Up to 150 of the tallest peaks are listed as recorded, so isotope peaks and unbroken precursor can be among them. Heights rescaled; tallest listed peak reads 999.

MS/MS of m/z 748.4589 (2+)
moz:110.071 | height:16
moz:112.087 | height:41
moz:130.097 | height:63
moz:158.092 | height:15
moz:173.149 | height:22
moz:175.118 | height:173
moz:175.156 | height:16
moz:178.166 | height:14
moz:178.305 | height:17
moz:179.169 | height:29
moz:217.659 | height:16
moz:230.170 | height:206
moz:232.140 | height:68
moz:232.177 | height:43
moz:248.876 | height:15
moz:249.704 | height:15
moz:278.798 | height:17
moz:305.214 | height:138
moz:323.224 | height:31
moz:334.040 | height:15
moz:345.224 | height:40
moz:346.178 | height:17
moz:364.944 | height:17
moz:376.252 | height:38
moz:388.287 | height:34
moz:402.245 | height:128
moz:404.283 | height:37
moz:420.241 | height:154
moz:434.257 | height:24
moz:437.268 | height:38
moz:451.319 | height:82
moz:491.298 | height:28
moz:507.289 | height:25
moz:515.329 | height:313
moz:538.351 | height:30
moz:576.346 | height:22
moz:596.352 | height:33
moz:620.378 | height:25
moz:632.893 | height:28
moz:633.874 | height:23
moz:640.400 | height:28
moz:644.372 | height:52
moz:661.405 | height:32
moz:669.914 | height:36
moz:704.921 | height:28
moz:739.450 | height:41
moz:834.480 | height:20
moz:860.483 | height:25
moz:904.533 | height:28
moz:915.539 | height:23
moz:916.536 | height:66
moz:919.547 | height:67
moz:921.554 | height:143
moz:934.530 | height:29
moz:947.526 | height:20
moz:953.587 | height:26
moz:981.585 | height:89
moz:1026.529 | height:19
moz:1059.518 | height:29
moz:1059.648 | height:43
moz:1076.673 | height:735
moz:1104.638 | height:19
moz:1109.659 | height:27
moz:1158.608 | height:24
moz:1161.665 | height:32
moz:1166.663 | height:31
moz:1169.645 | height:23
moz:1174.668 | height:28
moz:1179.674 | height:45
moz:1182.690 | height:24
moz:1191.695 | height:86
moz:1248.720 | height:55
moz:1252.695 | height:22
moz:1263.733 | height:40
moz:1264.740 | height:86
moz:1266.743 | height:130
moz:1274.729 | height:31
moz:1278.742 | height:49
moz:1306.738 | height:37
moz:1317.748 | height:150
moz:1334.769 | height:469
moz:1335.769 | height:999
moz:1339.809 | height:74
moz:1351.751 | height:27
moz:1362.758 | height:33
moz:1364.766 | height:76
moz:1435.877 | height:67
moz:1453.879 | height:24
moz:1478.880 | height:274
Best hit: [+304.2071]-DK[+304.2071]ELGLGR [near certain]
Modifications: a TMTpro tag on the N-terminus and a TMTpro tag on K2
Calculated monoisotopic mass: 1494.9015 Da
Matched intensity: 32%
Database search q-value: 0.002
Taxon: Mus musculus
Labelled peaks: 112.087 R-NH3 immonium, 158.092 y1-NH3, 175.118 y1, 232.140 y2, 305.214 whole tag, 345.224 y3, 402.245 y4, 420.241 b1, 515.329 y5, 576.346 b5²⁺, 632.893 b6²⁺, 644.372 y6, 661.405 b7²⁺, 739.450 p-H2O²⁺, 953.587 a3, 981.585 b3, 1059.648 y7-NH3, 1076.673 y7

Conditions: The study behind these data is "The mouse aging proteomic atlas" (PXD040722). Sample species: Mus musculus. Conditions of this sample: strain: C57BL/6J; genotype: wild type; mixed in run: ages 6, 15, 24 and 30 months. Proteolysis was carried out with trypsin. Mass spectrometer used: Orbitrap Fusion Lumos.